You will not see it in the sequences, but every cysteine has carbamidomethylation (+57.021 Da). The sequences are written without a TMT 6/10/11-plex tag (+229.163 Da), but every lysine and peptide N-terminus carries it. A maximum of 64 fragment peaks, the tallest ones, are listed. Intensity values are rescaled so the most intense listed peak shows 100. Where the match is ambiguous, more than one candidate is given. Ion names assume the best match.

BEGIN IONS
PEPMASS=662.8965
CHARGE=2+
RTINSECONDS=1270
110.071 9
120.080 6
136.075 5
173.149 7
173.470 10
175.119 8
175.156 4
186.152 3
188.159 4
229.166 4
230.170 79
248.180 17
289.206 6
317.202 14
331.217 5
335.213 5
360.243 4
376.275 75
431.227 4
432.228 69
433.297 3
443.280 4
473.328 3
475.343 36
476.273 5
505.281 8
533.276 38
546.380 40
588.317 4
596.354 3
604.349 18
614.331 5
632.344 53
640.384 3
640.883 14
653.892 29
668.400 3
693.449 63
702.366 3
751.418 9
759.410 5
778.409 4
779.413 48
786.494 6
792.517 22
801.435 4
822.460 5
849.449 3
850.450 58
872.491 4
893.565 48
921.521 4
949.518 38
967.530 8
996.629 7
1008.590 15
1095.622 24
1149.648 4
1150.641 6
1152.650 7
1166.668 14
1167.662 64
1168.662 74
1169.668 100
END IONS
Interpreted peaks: 376.28 = y1+ | 475.34 = y2+ | 546.38 = y3+ | 693.45 = y4+ | 792.52 = y5+ | 893.57 = y6+ | 1008.59 = y7+ | 317.20 = b1+ | 432.23 = b2+ | 533.28 = b3+ | 632.34 = b4+ | 779.41 = b5+ | 850.45 = b6+ | 949.52 = b7+ | 614.33 = b4-H2O+ | 289.21 = a1+ | 505.28 = a3+ | 604.35 = a4+ | 751.42 = a5+ | 822.46 = a6+ | 921.52 = a7+ | 653.89 = p-H2O++ | 120.08 = immonium F | 230.17 = cleaved tag
Top candidate: SDTVFAVK - very high
Modified residues: only the fixed ones
Chemical formula: C55[13C]8H103N11[15N]2O17
Bond coverage: 7 of 7
Protein's organism: Chaetomium thermophilum
Measured neutral mass: 1323.778 Da

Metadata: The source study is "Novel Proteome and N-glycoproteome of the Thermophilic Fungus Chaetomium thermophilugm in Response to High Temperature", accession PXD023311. Organism: Thermochaetoides thermophila. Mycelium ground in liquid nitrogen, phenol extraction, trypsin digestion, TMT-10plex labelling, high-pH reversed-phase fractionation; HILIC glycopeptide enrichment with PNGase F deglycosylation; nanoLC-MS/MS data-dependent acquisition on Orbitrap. Sample details: strain: CGMCC 3.17990; material: mycelium; medium: CCM medium; time: 3 days growth; temperature: 30, 50 and 55 °C mixed in one TMT set; fraction: 8. Peptides were produced with trypsin as the protease. Acquisition details: instrument Q Exactive Plus, fragmentation HCD.